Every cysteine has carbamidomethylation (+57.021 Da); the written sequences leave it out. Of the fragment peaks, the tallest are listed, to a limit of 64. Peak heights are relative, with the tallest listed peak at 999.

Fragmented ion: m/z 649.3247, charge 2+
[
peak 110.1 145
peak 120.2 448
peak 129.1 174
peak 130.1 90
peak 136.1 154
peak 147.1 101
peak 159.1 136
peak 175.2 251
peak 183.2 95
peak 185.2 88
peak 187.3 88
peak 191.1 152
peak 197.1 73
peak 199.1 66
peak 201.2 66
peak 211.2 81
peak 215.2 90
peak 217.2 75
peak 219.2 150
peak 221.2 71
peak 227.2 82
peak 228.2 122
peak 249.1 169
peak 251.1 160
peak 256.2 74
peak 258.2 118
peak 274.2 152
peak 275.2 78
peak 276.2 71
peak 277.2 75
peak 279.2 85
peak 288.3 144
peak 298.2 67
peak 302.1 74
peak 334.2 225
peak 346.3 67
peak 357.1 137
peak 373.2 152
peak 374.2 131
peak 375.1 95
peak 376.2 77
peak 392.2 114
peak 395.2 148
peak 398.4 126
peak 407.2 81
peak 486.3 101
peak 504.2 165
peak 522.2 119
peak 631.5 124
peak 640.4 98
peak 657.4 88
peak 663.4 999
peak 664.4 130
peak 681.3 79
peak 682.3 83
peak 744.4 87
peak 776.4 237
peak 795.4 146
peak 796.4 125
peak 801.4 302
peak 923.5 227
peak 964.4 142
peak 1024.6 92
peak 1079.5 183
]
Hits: {"TGDTFIPLYDR": "99%"}
Chemical formula: C59H88N14O19 | Precursor mass error: -0.1 ppm | Share of listed intensity explained: 39% | Bond coverage: 6 of 10 | Residues the ladder does not order: T1-G2, P7-D10
Explained peaks:
* 175.2 = y1
* 663.4 = y5
* 776.4 = y6
* 923.5 = y7
* 1024.6 = y8
* 159.1 = b2
* 274.2 = b3
* 375.1 = b4
* 522.2 = b5
* 256.2 = b3-H2O
* 357.1 = b4-H2O
* 504.2 = b5-H2O
* 640.4 = precursor-H2O^2
* 120.2 = imm F
* 136.1 = imm Y
* 664.4 = y5 M+1

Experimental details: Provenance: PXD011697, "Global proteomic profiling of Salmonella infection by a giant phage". In terms of species, the sample is from Salmonella phage SPN3US. The sample: material: cells; medium: M9CA medium with glucose. The digesting enzyme was trypsin. The mass spectrometer was Orbitrap Fusion Lumos. Fragment tolerance: 0.5 m/z.